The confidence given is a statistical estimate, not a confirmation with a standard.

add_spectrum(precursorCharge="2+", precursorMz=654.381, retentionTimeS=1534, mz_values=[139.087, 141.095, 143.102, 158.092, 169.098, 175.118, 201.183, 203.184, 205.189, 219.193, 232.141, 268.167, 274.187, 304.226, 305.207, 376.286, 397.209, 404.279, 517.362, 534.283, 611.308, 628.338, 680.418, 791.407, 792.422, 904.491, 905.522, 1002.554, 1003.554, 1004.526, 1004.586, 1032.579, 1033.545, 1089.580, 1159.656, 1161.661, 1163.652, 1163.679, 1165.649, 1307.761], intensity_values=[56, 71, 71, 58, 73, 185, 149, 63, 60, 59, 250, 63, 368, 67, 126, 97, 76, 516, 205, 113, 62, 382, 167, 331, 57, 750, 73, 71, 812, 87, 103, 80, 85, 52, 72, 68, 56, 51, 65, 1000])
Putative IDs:
1. [+304.2054]-VIYPAVEGR	very high
PTMs: an iTRAQ 8-plex tag on the N-terminus; Chemical formula: C53[13C]7H98N15[15N]O16; Explained intensity: 59%; Cleavages seen: 5 of 8; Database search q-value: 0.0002; Source protein: 5'-nucleotidase (NT5E, A0ABI7XWL4); Protein's organism: Felis catus; Observed mass: 1306.747 Da; Residues the ladder does not order: P4-E7
Peak identities: 175.118 [y1]; 232.141 [y2]; 628.338 [y6]; 791.407 [y7]; 904.491 [y8]; 404.279 [b1]; 517.362 [b2]; 680.418 [b3]; 158.092 [y1-17]; 611.308 [y6-17]; 376.286 [a1]; 1307.761 [p]; 169.098 [int(PA)]; 268.167 [int(PAV)]; 397.209 [int(PAVE)]

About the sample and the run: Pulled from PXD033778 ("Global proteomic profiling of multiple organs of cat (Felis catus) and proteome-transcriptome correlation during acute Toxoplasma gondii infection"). This one is from Felis catus. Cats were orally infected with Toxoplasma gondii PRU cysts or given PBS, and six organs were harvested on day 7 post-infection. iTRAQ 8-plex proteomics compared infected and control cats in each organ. Sample details: time: 7 days post-infection. Digest: trypsin. Recorded on TripleTOF 5600.